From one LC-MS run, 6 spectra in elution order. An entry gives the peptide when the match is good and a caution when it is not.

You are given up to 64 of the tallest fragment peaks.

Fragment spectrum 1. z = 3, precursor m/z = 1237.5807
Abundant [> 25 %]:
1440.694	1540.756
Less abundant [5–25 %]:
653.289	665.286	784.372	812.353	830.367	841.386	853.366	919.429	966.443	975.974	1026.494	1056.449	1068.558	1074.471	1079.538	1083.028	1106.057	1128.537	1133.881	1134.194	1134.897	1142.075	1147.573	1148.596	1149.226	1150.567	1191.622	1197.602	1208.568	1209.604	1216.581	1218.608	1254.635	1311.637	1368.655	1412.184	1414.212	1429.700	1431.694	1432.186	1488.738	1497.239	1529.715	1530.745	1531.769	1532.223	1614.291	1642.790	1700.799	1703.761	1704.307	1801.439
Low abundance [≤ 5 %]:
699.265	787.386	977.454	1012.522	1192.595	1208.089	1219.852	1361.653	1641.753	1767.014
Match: YFDGFSIGSNDLTQLTLGVDRDSEILAESFDER selected as M+1 [probable]
Mods: none
Calculated monoisotopic mass: 3708.7431 Da
Share of listed intensity explained: 64%
Neutral mass: 3709.720 Da (M+1 peak)
Residues the ladder does not order: Y1-F2, D11-L12, T13-Q14, G18-V19, D20-R21, A27-E28, S29-R33
Peak labels: y5+ 653.289; b6-H2O+ 699.265; b7-H2O+ 812.353; b7+ 830.367; y14++ 841.386; y7+ 853.366; y16++ 919.429; y8+ 966.443; y17++ 975.974; y18++ 1026.494; y9+ 1079.538; y19++ 1083.028; y31+++ 1133.881; b21++ 1150.567; y21++ 1197.602; b22++ 1208.089; y10+ 1208.568; y23++ 1311.637; y24++ 1368.655; y25++ 1412.184; y26-H2O++ 1431.694; y26-NH3++ 1432.186; y26++ 1440.694; y27-NH3++ 1488.738; y27++ 1497.239; y28-H2O++ 1531.769; y28-NH3++ 1532.223; y28++ 1540.756; y29++ 1614.291; b15-NH3+ 1641.753; y30++ 1642.790

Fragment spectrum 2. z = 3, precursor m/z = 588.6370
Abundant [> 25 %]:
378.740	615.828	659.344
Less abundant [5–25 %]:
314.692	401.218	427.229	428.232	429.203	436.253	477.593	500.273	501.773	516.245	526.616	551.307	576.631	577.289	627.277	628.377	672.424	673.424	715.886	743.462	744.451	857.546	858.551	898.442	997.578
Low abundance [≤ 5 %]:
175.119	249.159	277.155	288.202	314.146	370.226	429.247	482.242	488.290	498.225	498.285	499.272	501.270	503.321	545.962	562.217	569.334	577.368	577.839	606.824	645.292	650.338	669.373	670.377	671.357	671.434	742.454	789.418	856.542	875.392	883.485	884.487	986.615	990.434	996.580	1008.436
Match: Q(+0.98)GFLSEVMDKPEKVR [probable]
Mods: deamidation on Q1
Calculated monoisotopic mass: 1762.8924 Da
Precursor error: -1.8 ppm
Share of listed intensity explained: 59%
Neutral mass: 1762.889 Da
Residues the ladder does not order: Q1-G2, P11-V14
Peak labels: y1+ 175.119; y5++ 314.692; y6-NH3++ 370.226; y6++ 378.740; y7++ 436.253; y12+++ 477.593; y8++ 501.773; b5-H2O+ 516.245; y13+++ 526.616; y9++ 551.307; y10-H2O++ 606.824; y10++ 615.828; y5+ 628.377; b6-H2O+ 645.292; y11-H2O++ 650.338; y11++ 659.344; y12++ 715.886; y13++ 789.418; b8-H2O+ 875.392; b9+ 1008.436

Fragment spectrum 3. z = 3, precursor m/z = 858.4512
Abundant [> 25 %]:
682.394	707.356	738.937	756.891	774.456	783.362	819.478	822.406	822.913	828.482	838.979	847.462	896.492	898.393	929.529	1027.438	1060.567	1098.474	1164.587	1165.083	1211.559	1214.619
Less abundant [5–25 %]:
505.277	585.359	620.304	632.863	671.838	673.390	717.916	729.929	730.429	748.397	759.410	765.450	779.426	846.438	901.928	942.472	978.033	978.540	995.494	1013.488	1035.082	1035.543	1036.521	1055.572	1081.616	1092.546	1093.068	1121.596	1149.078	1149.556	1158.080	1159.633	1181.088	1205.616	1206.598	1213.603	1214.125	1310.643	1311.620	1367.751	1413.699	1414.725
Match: LISDDGEVLLTEGAVMTPEIASAIK selected as M+1 [probable]
Mods: none
Calculated monoisotopic mass: 2571.3353 Da
Share of listed intensity explained: 24%
Neutral mass: 2572.332 Da (M+1 peak)
Residues the ladder does not order: L1-L9, T11-A14, P18-K25
Peak labels: y6-NH3+ 585.359; y15++ 759.410; y8+ 828.482; y9+ 929.529; b9+ 942.472; y19-NH3++ 978.033; y19-NH3++ isotope 978.540; b10+ 1055.572; y10+ 1060.567; y11+ 1159.633; y23-H2O++ 1164.587; y23-NH3++ 1165.083; b14+ 1413.699

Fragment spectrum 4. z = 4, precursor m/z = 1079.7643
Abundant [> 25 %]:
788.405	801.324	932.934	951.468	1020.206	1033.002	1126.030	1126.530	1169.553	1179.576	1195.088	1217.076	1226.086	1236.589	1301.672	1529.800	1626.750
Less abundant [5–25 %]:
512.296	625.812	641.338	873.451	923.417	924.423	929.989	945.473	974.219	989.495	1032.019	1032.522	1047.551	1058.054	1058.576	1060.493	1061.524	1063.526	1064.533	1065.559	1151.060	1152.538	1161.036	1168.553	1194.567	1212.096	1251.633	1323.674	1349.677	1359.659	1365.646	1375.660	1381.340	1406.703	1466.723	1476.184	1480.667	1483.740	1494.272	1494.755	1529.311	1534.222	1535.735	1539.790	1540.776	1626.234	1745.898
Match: FFEDRVESSTESLQ(+0.98)SALSHVSLPSTVDDADLYFEHTVR selected as M+1 [probable]
Mods: deamidation on Q14
Calculated monoisotopic mass: 4314.0241 Da
Share of listed intensity explained: 49%
Neutral mass: 4315.028 Da (M+1 peak)
Residues the ladder does not order: F1-E7, S8-E11, S12-L17, H19-V20, P23-V26, H35-R38
Peak labels: y4+ 512.296; y10++ 625.812; y5+ 641.338; y6+ 788.405; b7+ 923.417; y16-NH3++ 924.423; y16++ 932.934; y7+ 951.468; y17++ 989.495; y18++ 1033.002; y8+ 1064.533; b20++ 1126.030; b20++ isotope 1126.530; y20++ 1151.060; b21-NH3++ 1161.036; b21++ 1169.553; y9+ 1179.576; y21++ 1194.567; b22-H2O++ 1217.076; b22++ 1226.086; b25-H2O++ 1359.659; y11+ 1365.646; b27-H2O++ 1466.723; y12+ 1480.667; y27++ 1494.755; b30++ 1626.234

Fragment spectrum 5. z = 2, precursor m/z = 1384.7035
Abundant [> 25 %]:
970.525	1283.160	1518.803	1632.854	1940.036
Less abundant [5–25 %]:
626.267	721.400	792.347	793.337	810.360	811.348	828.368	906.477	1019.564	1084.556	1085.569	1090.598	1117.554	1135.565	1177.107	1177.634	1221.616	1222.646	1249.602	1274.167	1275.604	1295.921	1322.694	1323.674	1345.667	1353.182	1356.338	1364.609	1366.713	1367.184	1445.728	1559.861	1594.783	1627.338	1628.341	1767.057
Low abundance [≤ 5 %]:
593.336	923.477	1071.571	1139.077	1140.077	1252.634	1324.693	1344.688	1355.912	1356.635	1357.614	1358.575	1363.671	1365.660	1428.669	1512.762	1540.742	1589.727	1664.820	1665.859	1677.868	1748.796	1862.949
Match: TTPDGNIEPPINPVTMALNAGATFVAR selected as M+1 [probable]
Mods: none
Calculated monoisotopic mass: 2766.4011 Da
Share of listed intensity explained: 64%
Neutral mass: 2767.392 Da (M+1 peak)
Residues the ladder does not order: P3-D4, G5-E8, P9-I11, P13-V14, T15-M16, N19-A20, G21-A22, T23-R27
Peak labels: y5+ 593.336; y7+ 721.400; b8-H2O+ 810.360; b8-NH3+ 811.348; b8+ 828.368; y9+ 906.477; y19++ 970.525; y10+ 1019.564; y11+ 1090.598; b11-H2O+ 1117.554; b11+ 1135.565; y22-NH3++ 1140.077; y23++ 1177.107; a12+ 1221.616; b12+ 1249.602; y25-H2O++ 1274.167; y25++ 1283.160; y13+ 1322.694; y26-H2O++ 1324.693; b14+ 1445.728; y15+ 1518.803; y16+ 1632.854; y19+ 1940.036

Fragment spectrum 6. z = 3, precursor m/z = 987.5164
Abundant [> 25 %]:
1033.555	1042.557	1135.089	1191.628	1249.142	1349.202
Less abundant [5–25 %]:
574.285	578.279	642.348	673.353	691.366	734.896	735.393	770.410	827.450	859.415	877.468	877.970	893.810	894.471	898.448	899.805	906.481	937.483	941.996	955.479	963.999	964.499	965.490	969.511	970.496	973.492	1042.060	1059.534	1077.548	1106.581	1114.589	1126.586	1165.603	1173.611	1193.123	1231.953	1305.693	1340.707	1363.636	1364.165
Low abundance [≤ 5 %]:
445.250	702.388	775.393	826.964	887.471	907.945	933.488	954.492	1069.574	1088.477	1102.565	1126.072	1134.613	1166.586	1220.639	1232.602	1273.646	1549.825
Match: YVSLDLGQLSQ(+0.98)TLAGQHIPETIEAFVK selected as M+2 [likely]; or YVSLDLGQLSQTLAGQ(+0.98)HIPETIEAFVK selected as M+2 [unlikely]; or YVSLDLGQ(+0.98)LSQTLAGQHIPETIEAFVK selected as M+2 [unlikely]
Neutral mass: 2959.527 Da (M+2 peak)
Peak labels for the leading candidate: b4-H2O+ 445.250; b5+ 578.279; y11++ 642.348; b6-H2O+ 673.353; b6+ 691.366; y13++ 734.896; y13++ isotope 735.393; y14++ 770.410; y15++ 826.964; b8-NH3+ 859.415; y16++ 877.468; y16++ isotope 877.970; b17-NH3++ 898.448; y17-NH3++ 933.488; y17++ 941.996; b18-H2O++ 954.492; y9+ 1033.555; y19++ 1042.060; y19++ isotope 1042.557; b10-NH3+ 1059.534; y21-NH3++ 1126.072; y21++ 1134.613

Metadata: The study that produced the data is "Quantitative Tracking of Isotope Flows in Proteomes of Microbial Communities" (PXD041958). The study develops a proteomic stable isotope probing method that identifies and quantifies 15N incorporation into thousands of proteins from microbial community samples. It was validated with acid mine drainage biofilm standards of known 15N enrichment and then used to follow 15N flow from established into regrowing biofilms over time. These runs are repeat injections of one dynamic SIP sample at the first time point. Chemoautotrophic acid mine drainage biofilms grown in laboratory bioreactors with (15NH4)2SO4 as nitrogen source; whole-cell protein extract digested and analysed by LC-MS/MS on an LTQ Orbitrap Velos with Orbitrap MS2. Recorded for this sample: organism: acid mine drainage microbial community; material: biofilm; time: time point 0; setting: laboratory bioreactor, 40 °C, aerobic. Peptides were generated by digestion with trypsin. The instrument was LTQ Orbitrap Velos, and the fragmentation method was CID.